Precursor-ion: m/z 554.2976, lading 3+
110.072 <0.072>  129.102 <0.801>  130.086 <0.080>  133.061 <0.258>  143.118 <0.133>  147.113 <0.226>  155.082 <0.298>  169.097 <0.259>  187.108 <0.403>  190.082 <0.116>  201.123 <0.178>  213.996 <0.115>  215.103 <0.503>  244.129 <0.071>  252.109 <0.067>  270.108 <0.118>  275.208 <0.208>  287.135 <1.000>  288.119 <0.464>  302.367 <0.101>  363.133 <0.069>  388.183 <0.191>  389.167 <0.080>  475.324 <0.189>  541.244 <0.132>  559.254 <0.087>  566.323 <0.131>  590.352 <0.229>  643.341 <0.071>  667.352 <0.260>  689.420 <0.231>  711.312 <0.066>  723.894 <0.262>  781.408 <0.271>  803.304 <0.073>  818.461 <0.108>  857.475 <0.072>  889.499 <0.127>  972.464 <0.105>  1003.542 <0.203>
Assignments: y1 147.113, y2 275.208, y4 475.324, y5 590.352, y6 689.420, y7 818.461, y8 889.499, y9 1003.542, y10^2 566.323, y12^2 667.352, y13^2 723.894, y14^2 781.408, b2 215.103, b9 972.464, y1-H2O 129.102, y1-NH3 130.086, a2 187.108, internal IS 201.123, internal DK 244.129
Peptide: VDISDKNAEVDSIKK, high, 99%
Modifications: none; Molecular formula: C70H121N19O27; Calculated monoisotopic mass: 1659.8679 Da; Intensity explained: 54%; Bond coverage: 12 of 14; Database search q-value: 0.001; Residues the ladder does not order: S4-D5, S12-I13

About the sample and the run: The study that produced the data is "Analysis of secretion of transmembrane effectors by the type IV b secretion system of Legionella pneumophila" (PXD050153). Sample species: Legionella pneumophila. The proteins were cleaved with trypsin. Setup: Q Exactive, HCD.